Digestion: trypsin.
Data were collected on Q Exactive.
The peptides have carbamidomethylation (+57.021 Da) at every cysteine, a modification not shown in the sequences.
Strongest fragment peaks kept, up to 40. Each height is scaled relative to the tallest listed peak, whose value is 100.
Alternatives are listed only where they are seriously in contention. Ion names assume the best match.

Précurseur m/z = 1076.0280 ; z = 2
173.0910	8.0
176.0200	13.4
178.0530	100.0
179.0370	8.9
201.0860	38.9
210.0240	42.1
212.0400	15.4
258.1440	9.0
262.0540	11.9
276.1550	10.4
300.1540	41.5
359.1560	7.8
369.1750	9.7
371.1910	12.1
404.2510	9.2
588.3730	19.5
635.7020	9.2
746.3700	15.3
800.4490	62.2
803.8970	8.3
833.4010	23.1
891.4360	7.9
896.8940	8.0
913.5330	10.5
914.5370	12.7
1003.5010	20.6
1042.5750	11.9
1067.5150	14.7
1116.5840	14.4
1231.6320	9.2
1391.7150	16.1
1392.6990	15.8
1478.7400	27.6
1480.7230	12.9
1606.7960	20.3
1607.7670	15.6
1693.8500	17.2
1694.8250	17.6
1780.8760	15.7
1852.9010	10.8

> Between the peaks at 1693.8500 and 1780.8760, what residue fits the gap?
Gap of 87.0260 observed, consistent with residue mass 87.0320 for serine (S).

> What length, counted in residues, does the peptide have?
Residues: 21.

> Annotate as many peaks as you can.
  276.1550 y_2
  404.2510 y_3
  588.3730 y_5
  800.4490 y_7
  913.5330 y_8
  1042.5750 y_9
  1391.7150 y_12
  1478.7400 y_13
  1606.7960 y_15
  803.8970 y_15++
  1693.8500 y_16
  1780.8760 y_17
  201.0860 b_2
  300.1540 b_3
  371.1910 b_4
  258.1440 y_2-H2O
  173.0910 a_2
  1067.5150 parent-NH3++

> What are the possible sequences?
AEVASSGASSFDELPDALKEK, secure, 99%

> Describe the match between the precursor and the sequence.
The expected m/z is 1076.0262, making the error +1.6 ppm.

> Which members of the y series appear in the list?
y2, y3, y5, y7, y8, y9, y12, y13, y15, y16 and y17.

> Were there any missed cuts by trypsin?
Total missed: 1 (after K19).

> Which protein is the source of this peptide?
Acetyl-coenzyme A carboxylase carboxyl transferase subunit alpha, chloroplastic (CAC3, Q9LD43), residues 584 to 604 (shared; other genes: 1).